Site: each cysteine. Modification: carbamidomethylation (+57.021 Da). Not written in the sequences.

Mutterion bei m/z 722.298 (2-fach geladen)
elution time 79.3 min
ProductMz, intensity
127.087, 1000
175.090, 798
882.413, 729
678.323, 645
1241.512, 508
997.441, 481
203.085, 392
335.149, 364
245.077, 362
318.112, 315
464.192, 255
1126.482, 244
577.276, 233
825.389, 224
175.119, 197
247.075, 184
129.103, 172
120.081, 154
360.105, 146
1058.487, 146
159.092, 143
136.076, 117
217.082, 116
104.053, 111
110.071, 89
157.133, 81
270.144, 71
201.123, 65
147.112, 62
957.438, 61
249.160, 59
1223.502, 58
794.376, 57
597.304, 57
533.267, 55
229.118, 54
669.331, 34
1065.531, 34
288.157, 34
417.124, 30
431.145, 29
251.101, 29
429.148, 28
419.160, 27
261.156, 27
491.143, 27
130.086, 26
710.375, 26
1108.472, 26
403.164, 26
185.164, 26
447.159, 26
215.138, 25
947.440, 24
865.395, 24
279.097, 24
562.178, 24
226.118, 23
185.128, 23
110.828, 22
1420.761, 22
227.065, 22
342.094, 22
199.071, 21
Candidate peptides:
  AMDEDGFTLECR: high, 99%
Modified residues: only the fixed ones
Chemical formula: C58H90N16O23S2
Calculated mass: 1442.5806 Da
Matched intensity: 71%
Backbone bonds with an ion: 10 of 11
Source protein: Neuroglian (NEMVEDRAFT_v1g240518, A7RT95)
Location: 96-107
Taxon: Nematostella vectensis
Precursor neutral mass: 1442.581 Da
Fragment annotation: a2 (175.090), y7 (882.413), y5 (678.323), y10 (1241.512), y8 (997.441), b2 (203.085), y2 (335.149), int(DE) (245.077), b3 (318.112), y3 (464.192), y9 (1126.482), y4 (577.276), y6 (825.389), y1 (175.119), int(MD) (247.075), imm. F (120.081), int(DED) (360.105), int(DE-CO) (217.082), imm. M (104.053), y10-H2O (1223.502), int(DEDG) (417.124), b4-H2O (429.148), int(MDED) (491.143), y9-H2O (1108.472), int(LEC) (403.164), int(TL) (215.138), y7-NH3 (865.395), b5 (562.178), int(DE-H2O) (227.065), int(DED-H2O) (342.094)

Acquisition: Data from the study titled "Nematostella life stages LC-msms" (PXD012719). organism=Nematostella vectensis. Digestion enzyme: trypsin. Fragmentation: HCD; instrument: Q Exactive.